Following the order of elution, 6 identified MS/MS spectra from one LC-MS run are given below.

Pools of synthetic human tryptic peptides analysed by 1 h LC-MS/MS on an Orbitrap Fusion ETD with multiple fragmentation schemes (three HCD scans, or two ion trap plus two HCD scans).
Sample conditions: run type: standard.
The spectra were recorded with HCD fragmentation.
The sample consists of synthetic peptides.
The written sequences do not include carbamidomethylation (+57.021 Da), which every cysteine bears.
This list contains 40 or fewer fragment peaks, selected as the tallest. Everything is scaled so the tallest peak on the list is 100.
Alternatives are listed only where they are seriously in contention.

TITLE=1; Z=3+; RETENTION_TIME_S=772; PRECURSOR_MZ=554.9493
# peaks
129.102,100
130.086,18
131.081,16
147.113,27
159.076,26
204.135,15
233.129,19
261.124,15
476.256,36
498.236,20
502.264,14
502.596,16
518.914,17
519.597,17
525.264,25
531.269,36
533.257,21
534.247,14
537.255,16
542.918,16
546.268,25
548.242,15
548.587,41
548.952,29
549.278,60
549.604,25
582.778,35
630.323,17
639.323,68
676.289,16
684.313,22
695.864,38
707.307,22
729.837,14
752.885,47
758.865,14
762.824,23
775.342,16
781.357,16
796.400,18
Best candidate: ASNLLDHQRGHTGEK [high]
Chemical formula: C68H111N25O24
Peak assignments: 129.102 y1-H2O | 130.086 y1-NH3 | 131.081 a2 | 147.113 y1 | 159.076 b2 | 525.264 y9++ | 531.269 y14+++ | 537.255 DHQR internal | 548.952 prec-H2O+++ | 549.278 prec-NH3+++ | 582.778 y10++ | 630.323 y11-H2O++ | 639.323 y11++ | 695.864 y12++ | 752.885 y13++ | 758.865 b14++ | 796.400 y14++

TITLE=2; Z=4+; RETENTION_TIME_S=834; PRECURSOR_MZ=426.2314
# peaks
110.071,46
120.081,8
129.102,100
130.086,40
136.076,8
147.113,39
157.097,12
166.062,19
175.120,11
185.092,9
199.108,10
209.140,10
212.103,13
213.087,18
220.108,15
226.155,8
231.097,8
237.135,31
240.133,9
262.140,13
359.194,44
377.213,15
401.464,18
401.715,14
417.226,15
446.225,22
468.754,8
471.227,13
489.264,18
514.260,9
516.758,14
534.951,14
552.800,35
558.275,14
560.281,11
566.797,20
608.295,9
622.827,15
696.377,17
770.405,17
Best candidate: VHANREPKPNLSPDK [high]
Chemical formula: C73H120N24O23
Peak assignments: 110.071 imm H | 129.102 y1-H2O | 130.086 y1-NH3 | 147.113 y1 | 209.140 a2 | 237.135 b2 | 262.140 y2 | 359.194 y3 | 401.464 y14++++ | 401.715 y14++++ isotope | 446.225 y4 | 489.264 y13+++ | 534.951 y14+++ | 770.405 y7

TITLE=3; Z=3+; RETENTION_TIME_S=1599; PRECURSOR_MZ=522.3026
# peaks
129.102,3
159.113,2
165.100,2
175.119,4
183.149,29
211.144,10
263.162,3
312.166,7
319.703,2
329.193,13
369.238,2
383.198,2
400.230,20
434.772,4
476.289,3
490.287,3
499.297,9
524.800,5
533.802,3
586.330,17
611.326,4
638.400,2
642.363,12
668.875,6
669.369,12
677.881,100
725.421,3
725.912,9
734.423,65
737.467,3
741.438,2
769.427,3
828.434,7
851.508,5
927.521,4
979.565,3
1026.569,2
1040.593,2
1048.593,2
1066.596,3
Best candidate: PLASRIVGGQSVAPGR [high]
Chemical formula: C67H117N23O20
Peak assignments: 165.100 y3++ | 175.119 y1 | 183.149 a2 | 211.144 b2 | 263.162 b5++ | 312.166 y3-NH3 | 319.703 b6++ | 329.193 y3 | 369.238 b7++ | 400.230 y4 | 490.287 b10++ | 499.297 y5 | 524.800 b11-H2O++ | 533.802 b11++ | 586.330 y6 | 638.400 b6 | 642.363 y13++ | 668.875 y14-H2O++ | 669.369 y14-NH3++ | 677.881 y14++ | 725.421 y15-H2O++ | 725.912 y15-NH3++ | 734.423 y15++ | 737.467 b7 | 828.434 y9 | 851.508 b9 | 979.565 b10 | 1040.593 y11 | 1048.593 b11-H2O | 1066.596 b11

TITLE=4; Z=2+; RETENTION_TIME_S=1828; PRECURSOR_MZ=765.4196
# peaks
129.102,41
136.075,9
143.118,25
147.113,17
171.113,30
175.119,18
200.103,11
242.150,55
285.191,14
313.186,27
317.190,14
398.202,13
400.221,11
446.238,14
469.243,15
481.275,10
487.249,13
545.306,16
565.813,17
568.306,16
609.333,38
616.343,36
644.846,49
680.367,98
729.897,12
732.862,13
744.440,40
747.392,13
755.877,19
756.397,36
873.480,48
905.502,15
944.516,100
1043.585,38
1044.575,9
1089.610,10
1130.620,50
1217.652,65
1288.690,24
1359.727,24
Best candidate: AVAASSVAEKAVEAAR [high]
Chemical formula: C64H112N20O23
Peak assignments: 143.118 a2 | 171.113 b2 | 175.119 y1 | 242.150 b3 | 285.191 a4 | 313.186 b4 | 317.190 y3 | 400.221 b5 | 446.238 y4 | 469.243 b6-H2O | 487.249 b6 | 545.306 y5 | 565.813 y11++ | 568.306 b7-H2O | 609.333 y12++ | 616.343 y6 | 644.846 y13++ | 680.367 y14++ | 729.897 y15++ | 744.440 y7 | 873.480 y8 | 944.516 y9 | 1043.585 y10 | 1130.620 y11 | 1217.652 y12 | 1288.690 y13 | 1359.727 y14

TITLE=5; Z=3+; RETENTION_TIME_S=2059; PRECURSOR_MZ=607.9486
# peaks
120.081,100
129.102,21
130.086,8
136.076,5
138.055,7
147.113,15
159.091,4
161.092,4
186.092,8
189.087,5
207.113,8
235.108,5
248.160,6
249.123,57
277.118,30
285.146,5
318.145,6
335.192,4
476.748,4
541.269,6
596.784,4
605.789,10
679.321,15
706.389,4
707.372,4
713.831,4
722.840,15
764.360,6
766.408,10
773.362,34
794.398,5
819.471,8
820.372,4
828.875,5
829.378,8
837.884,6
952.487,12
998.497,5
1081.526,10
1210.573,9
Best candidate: FETSFEEWSRTSSTK [high]
Chemical formula: C80H116N20O29
Peak assignments: 120.081 imm F | 129.102 y1-H2O | 130.086 y1-NH3 | 147.113 y1 | 159.091 imm W | 161.092 TS-CO internal | 189.087 TS internal | 207.113 SF-CO internal | 235.108 SF internal | 248.160 y2 | 249.123 a2 | 277.118 b2 | 335.192 y3 | 476.748 y8++ | 541.269 y9++ | 596.784 y10-H2O++ | 605.789 y10++ | 679.321 y11++ | 713.831 y12-H2O++ | 722.840 y12++ | 764.360 y13-H2O++ | 766.408 y7 | 773.362 y13++ | 828.875 y14-H2O++ | 829.378 y14-NH3++ | 837.884 y14++ | 952.487 y8 | 1081.526 y9 | 1210.573 y10

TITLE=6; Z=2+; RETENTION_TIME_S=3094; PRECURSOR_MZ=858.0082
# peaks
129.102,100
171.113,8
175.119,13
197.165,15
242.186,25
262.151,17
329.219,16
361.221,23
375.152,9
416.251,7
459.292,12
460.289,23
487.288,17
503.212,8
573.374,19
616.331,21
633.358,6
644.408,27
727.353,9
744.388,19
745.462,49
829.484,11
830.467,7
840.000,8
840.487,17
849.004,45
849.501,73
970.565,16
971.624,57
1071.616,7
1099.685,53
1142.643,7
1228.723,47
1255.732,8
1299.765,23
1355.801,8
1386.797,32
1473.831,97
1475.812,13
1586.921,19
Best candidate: KISSAEQILTALVVSR [high]
Chemical formula: C75H135N21O24
Peak assignments: 175.119 y1 | 242.186 b2 | 262.151 y2 | 329.219 b3 | 361.221 y3 | 375.152 SSAE internal | 416.251 b4 | 459.292 a5 | 460.289 y4 | 487.288 b5 | 573.374 y5 | 616.331 b6 | 644.408 y6 | 744.388 b7 | 745.462 y7 | 849.004 prec-H2O++ | 849.501 prec-NH3++ | 970.565 b9 | 971.624 y9 | 1071.616 b10 | 1099.685 y10 | 1142.643 b11 | 1228.723 y11 | 1255.732 b12 | 1299.765 y12 | 1386.797 y13 | 1473.831 y14 | 1586.921 y15